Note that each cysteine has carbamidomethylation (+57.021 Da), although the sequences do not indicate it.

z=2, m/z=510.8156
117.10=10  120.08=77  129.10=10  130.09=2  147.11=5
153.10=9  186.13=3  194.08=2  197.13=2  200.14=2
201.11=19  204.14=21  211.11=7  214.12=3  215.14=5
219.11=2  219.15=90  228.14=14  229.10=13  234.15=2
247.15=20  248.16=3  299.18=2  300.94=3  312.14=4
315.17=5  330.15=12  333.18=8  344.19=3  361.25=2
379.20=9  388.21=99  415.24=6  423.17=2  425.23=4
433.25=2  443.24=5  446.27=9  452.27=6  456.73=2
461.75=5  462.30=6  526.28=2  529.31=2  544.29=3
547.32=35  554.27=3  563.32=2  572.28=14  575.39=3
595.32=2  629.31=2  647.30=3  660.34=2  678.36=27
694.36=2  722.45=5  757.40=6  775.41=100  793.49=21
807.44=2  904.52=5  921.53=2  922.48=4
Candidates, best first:
* VQAFITLTK (99%)
Theoretical neutral mass: 1019.6015 Da
Precursor error: +14.8 ppm
Explained intensity: 23%
Bond coverage: 7 of 8
Source protein: Glutamyl-tRNA(Gln) amidotransferase subunit A (gatA, A0A1D2L951)
Organism: Brochothrix thermosphacta
Observed mass: 1019.617 Da
Peak annotations:
117.10=10(?)  120.08=77(imm(F))  129.10=10(y1-18)  130.09=2(y1-17)  147.11=5(y1)
153.10=9(?)  186.13=3(?)  194.08=2(?)  197.13=2(?)  200.14=2(a2)
201.11=19(?)  204.14=21(?)  211.11=7(b2-17)  214.12=3(?)  215.14=5(?)
219.11=2(?)  219.15=90(?)  228.14=14(b2)  229.10=13(?)  234.15=2(?)
247.15=20(?)  248.16=3(y2)  299.18=2(b3)  300.94=3(?)  312.14=4(?)
315.17=5(?)  330.15=12(?)  333.18=8(?)  344.19=3(?)  361.25=2(y3)
379.20=9(?)  388.21=99(?)  415.24=6(?)  423.17=2(?)  425.23=4(?)
433.25=2(internal AFIT)  443.24=5(?)  446.27=9(?)  452.27=6(y8-18^2)  456.73=2(?)
461.75=5(?)  462.30=6(y4)  526.28=2(?)  529.31=2(?)  544.29=3(?)
547.32=35(?)  554.27=3(?)  563.32=2(?)  572.28=14(?)  575.39=3(y5)
595.32=2(?)  629.31=2(?)  647.30=3(?)  660.34=2(?)  678.36=27(?)
694.36=2(?)  722.45=5(y6)  757.40=6(?)  775.41=100(?)  793.49=21(y7)
807.44=2(?)  904.52=5(y8-17)  921.53=2(?)  922.48=4(?)
Likely interfering peptide: VFPMTLEGK, 2+, precursor 511.28. Ions: y2 204.14, b2 247.15, y3 333.18, y4 446.27, y5 547.32, y6 678.36, y7 775.41, y8 922.48

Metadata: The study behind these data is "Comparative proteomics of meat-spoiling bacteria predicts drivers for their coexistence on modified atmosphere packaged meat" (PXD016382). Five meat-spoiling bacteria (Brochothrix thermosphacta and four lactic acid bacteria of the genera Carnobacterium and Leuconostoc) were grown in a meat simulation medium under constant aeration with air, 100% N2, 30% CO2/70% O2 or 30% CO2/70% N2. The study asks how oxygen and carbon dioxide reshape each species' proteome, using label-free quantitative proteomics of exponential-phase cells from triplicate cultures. Recorded for this sample: material: bacterial cells; medium: meat simulation medium; time: exponential growth phase. The proteins had been digested by trypsin. Instrument: Q Exactive HF-X, HCD.